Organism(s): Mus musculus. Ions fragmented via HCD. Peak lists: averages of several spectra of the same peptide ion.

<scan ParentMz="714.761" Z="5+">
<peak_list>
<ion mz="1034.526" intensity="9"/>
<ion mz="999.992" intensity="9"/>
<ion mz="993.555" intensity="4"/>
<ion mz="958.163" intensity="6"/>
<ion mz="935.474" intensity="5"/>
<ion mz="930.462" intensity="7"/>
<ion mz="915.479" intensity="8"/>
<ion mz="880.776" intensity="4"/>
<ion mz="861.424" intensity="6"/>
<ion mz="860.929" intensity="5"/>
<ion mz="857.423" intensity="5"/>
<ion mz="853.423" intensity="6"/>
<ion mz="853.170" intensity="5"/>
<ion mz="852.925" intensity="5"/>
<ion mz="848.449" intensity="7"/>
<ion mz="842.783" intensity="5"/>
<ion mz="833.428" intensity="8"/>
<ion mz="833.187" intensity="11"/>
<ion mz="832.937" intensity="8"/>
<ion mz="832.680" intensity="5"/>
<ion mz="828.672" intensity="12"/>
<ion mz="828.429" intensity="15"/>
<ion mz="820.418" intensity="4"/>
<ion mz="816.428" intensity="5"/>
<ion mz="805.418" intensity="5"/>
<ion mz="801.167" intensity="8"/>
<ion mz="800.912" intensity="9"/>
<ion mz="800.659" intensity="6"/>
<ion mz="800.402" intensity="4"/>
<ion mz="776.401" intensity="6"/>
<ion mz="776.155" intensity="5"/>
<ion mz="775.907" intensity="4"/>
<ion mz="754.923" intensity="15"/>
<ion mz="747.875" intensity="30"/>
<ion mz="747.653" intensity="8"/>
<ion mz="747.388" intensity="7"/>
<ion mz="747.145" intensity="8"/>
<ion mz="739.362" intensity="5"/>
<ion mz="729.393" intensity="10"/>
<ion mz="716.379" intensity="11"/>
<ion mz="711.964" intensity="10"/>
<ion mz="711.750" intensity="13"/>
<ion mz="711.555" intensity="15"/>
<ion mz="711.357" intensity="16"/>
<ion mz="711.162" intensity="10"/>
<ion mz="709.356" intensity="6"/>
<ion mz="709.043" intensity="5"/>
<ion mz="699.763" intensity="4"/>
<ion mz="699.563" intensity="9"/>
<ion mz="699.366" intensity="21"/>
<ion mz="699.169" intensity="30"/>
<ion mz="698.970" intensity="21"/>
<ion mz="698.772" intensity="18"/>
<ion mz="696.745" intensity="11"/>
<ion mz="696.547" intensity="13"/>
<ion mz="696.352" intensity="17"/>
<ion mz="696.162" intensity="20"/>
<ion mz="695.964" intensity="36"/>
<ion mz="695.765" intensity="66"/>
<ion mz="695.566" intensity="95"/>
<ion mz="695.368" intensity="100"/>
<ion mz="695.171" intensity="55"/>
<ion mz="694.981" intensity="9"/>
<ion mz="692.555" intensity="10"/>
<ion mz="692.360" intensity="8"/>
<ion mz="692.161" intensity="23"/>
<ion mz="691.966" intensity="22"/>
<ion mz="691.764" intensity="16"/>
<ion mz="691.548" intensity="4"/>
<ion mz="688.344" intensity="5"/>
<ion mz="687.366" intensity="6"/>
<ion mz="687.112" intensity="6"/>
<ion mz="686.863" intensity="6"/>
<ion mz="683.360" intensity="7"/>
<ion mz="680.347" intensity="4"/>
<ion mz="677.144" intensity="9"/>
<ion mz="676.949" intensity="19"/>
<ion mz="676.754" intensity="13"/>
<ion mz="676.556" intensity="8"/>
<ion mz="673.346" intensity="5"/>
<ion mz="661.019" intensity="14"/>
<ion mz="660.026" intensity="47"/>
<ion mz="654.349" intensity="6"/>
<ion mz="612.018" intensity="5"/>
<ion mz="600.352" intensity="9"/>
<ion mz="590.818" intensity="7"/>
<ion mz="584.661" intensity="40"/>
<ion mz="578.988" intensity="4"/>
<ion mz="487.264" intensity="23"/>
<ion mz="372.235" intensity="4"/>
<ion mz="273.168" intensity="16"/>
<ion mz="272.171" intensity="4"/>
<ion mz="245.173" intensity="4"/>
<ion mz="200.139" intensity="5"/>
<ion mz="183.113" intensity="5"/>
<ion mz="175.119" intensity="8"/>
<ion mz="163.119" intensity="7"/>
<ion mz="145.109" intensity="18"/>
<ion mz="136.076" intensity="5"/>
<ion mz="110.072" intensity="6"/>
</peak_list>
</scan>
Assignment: [iTRAQ4plex]-QVDLESNPQNRS[Phospho]PESRPGVVYSNTK[iTRAQ4plex]FPR 80% or [iTRAQ4plex]-QVDLESNPQNRSPESRPGVVY[Phospho]SNTK[iTRAQ4plex]FPR 5% or [iTRAQ4plex]-QVDLESNPQNRSPES[Phospho]RPGVVYSNTK[iTRAQ4plex]FPR 5%
The fragments leave the site open.
Protein: Probable helicase with zinc finger domain (Helz, Q6DFV5)
Peak assignments for the leading candidate: 695.368: p-H3PO4^5 M+1, 695.566: p-H3PO4^5 M+2, 695.765: p-H3PO4^5 M+3, 695.171: p-H3PO4^5, 660.026: y16^3, 584.661: y14^3, 747.875: b12-H3PO4^2, 487.264: b3, 145.109: whole tag, 711.357: p-NH3^5, 273.168: b1, 754.923: y12^2, 711.555: p-NH3^5 M+1, 711.750: p-NH3^5 M+2, 729.393: b5, 711.162: p-H2O^5, 600.352: b4, 175.119: y1, 930.462: b7, 861.424: b14-H3PO4^2 M+1, 136.076: immonium Y, 860.929: b14-H3PO4^2, 739.362: b18^3, 816.428: b6, 372.235: b2, 880.776: y21^3, 245.173: a1, 272.171: y2, 993.555: y7